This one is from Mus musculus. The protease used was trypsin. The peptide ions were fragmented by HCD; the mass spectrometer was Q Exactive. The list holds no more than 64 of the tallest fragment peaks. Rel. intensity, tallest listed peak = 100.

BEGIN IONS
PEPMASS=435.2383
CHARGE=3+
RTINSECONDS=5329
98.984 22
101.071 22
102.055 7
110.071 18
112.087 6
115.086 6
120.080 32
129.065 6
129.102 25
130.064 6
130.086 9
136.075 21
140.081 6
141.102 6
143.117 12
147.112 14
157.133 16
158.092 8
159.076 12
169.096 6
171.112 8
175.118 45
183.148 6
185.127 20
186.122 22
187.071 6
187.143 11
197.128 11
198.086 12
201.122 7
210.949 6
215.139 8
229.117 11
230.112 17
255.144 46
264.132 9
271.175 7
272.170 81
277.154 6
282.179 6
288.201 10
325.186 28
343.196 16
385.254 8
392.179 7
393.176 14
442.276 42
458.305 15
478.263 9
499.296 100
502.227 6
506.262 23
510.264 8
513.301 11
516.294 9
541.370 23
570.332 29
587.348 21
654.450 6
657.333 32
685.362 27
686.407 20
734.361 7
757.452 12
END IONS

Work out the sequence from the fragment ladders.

Taking the precursor at m/z 435.2383 with its charge of 3+, we get a neutral mass of 1302.693 Da.

The y ladder begins at 19.018 (water plus a proton) and is read from the C-terminus:
y1 175.118: +156.100 = R
y2 272.170: +97.052 = P
y3 385.254: +113.084 = L/I
y4 442.276: +57.022 = G
y5 499.296: +57.020 = G
y6 570.332: +71.036 = A
y7 685.362: +115.030 = D
The whole peptide (MH+) lies 618.34 above the last y ion, matching a gap, left open

The b ions, taken from the N-terminus, build up from a proton (1.007):
b2 215.139: +214.132 = a gap (could be L/I + T, in either order)
b3 343.196: +128.057 = Q
b4 506.262: +163.066 = Y
b6 734.361: +228.099 = a gap (could be D + L/I, or E + V, or M + P, or N + N, in either order)

Across the two ladders, b 506.262 to the complement of y 685.362: 113.08 = L/I

Putting the steps together: [214.132 Da]QYLDAGGLPR. This is not a full sequence. Leu and Ile weigh the same, so both are written L.

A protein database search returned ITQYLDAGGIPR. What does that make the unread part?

214.132 Da is IT, whose residues add up to 214.132.
Whole peptide: calculated 1302.693 Da, measured 1302.693.

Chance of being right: 0.99
Fragment assignments: y1 175.12, y2 272.17, y3 385.25, y4 442.28, y5 499.30, y6 570.33, y7 685.36, b2 215.14, b3 343.20, b4 506.26, b6 734.36, y1-NH3 158.09, y2-NH3 255.14, y6-NH3++ 277.15, b2-H2O 197.13, b3-H2O 325.19, a2 187.14, a4 478.26, internal-AG 129.07, internal-GI-CO 143.12, internal-DA-CO 159.08, internal-GI 171.11, internal-DA 187.07, internal-LD-CO 201.12, internal-LD 229.12, internal-TQ 230.11, internal-YLD 392.18, internal-TQY 393.18, immonium Q 101.07, immonium R-NH3 112.09, immonium Y 136.08